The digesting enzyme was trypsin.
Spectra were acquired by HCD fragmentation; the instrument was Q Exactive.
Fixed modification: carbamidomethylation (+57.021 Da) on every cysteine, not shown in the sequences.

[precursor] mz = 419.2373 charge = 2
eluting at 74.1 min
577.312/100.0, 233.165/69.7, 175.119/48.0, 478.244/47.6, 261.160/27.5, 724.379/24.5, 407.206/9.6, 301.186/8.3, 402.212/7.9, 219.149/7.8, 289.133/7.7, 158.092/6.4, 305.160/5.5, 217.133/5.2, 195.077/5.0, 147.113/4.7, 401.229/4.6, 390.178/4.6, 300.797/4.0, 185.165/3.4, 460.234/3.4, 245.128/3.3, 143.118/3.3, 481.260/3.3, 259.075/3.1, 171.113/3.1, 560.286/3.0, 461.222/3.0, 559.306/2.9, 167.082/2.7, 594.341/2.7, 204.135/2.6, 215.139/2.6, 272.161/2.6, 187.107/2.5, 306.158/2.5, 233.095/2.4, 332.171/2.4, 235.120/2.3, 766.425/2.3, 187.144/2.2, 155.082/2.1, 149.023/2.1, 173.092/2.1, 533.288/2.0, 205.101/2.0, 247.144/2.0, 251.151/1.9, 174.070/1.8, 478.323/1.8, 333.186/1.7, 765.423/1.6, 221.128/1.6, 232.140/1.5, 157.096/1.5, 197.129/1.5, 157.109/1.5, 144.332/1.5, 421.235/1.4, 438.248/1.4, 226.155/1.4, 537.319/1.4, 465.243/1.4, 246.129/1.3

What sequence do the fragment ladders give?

The neutral mass calculated from the precursor m/z 419.2373 and charge 2+ is 836.460 Da.

y series (read from the C-terminus; start 19.018, water plus a proton):
y1 175.119: +156.101 = R
y2 306.158: +131.039 = M
y3 407.206: +101.048 = T
y4 478.244: +71.038 = A
y5 577.312: +99.068 = V
y6 724.379: +147.067 = F
MH+ - last y ion: 113.09 = L/I

Record: peptide LFVATMR, matched; mass 836.458 Da, calculated. The masses do not tell L from I, so that choice is not read from the ladders.

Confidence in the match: 0.99
Fragment ions: y5 (577.312) | a2 (233.165) | y1 (175.119) | y4 (478.244) | b2 (261.160) | y6 (724.379) | y3 (407.206) | internal-FV-CO (219.149) | y2-NH3 (289.133) | y1-NH3 (158.092) | y3-NH3 (390.178) | y4-H2O (460.234) | internal-VA-CO (143.118) | internal-VA (171.113) | y5-NH3 (560.286) | y4-NH3 (461.222) | y5-H2O (559.306) | internal-VAT (272.161) | y2 (306.158) | internal-TM (233.095) | internal-AT-H2O (155.082) | internal-AT (173.092) | internal-TM-CO (205.101) | internal-FV (247.144) | y1-H2O (157.109)